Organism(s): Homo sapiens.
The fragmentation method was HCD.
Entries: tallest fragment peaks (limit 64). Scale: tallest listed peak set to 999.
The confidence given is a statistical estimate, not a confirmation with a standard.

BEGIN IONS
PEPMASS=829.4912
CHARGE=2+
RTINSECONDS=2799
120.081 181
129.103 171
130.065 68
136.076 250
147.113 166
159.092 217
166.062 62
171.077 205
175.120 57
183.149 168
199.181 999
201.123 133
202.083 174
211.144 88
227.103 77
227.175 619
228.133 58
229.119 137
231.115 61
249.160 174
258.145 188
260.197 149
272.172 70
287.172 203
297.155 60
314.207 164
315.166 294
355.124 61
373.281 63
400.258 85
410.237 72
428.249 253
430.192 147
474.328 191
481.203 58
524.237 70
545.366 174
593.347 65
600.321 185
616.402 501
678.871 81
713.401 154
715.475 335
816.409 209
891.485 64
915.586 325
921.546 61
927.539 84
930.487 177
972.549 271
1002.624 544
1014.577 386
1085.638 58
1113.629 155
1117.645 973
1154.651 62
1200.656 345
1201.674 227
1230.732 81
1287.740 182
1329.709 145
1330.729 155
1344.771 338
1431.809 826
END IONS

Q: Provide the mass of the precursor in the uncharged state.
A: 1656.968 Da = 2 × (m/z − 1.00728).

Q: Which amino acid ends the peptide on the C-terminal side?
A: K, lysine.

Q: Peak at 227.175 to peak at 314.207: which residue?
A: A residue mass of 87.032, that of serine (S), matches the observed gap of 87.032.

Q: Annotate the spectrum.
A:
- 129.103: y1-H2O+
- 147.113: y1+
- 199.181: a2+
- 201.123: int LS
- 202.083: int SGG
- 227.175: b2+
- 228.133: int GGL
- 229.119: int LD
- 258.145: int LSG
- 260.197: y2+
- 314.207: b3+
- 315.166: int LSGG
- 373.281: y3+
- 400.258: a5+
- 410.237: b5-H2O+
- 428.249: b5+
- 474.328: y4+
- 545.366: y5+
- 616.402: y6+
- 715.475: y7+
- 915.586: y9+
- 1002.624: y10+
- 1117.645: y11+
- 1230.732: y12+
- 1287.740: y13+
- 1344.771: y14+
- 1431.809: y15+

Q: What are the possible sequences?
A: LLSGGLDSSLVAATLLK, 99%

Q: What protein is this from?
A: Asparagine synthetase [glutamine-hydrolyzing] (ASNS, P08243), residues 256 to 272.

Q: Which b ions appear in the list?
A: b2, b3 and b5.

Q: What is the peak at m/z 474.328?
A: The annotation at m/z 474.328 is y4+, which stands for the last 4 residues (TLLK), charge 1+.

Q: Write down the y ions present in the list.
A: y1, y2, y3, y4, y5, y6, y7, y9, y10, y11, y12, y13, y14 and y15.